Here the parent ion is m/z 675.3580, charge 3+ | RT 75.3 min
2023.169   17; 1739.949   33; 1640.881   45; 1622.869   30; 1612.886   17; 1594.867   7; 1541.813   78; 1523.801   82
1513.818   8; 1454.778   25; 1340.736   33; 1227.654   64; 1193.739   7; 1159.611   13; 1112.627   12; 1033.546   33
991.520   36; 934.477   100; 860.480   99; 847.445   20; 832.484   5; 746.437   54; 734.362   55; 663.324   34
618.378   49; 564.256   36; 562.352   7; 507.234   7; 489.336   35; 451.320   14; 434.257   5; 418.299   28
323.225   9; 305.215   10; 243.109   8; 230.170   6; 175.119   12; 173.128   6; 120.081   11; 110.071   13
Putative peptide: [+304.2071]-IAEQNMVSIAVGC[+57.0215]ATR - near certain, 99%
PTMs: a TMTpro tag on the N-terminus and carbamidomethylation on C13
Calculated mass: 2023.0515 Da
Intensity explained: 55%
Organism: Rattus norvegicus
Cleavage: one end was not made by the enzyme
Residues whose order the peaks leave open: C13-T15
Ion assignments: y1 at 175.119 | y4 at 507.234 | y5 at 564.256 | y6 at 663.324 | y7 at 734.362 | y8 at 847.445 | y9 at 934.477 | y10 at 1033.546 | b1 at 418.299 | b2 at 489.336 | b3 at 618.378 | b4 at 746.437 | b5 at 860.480 | b6 at 991.520 | b8-H2O at 1159.611 | a5 at 832.484 | int. QN at 243.109 | cleaved tag at 305.215

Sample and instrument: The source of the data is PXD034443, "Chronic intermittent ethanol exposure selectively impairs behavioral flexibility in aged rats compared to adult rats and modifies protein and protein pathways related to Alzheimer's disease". Sample: Rattus norvegicus. Conditions of this sample: material: hippocampus; time: aged (70 weeks old at start); tmt mix: ethanol gavage and water gavage rats; fraction: 6. Proteins were cut into peptides with trypsin. Data acquired on Q Exactive HF.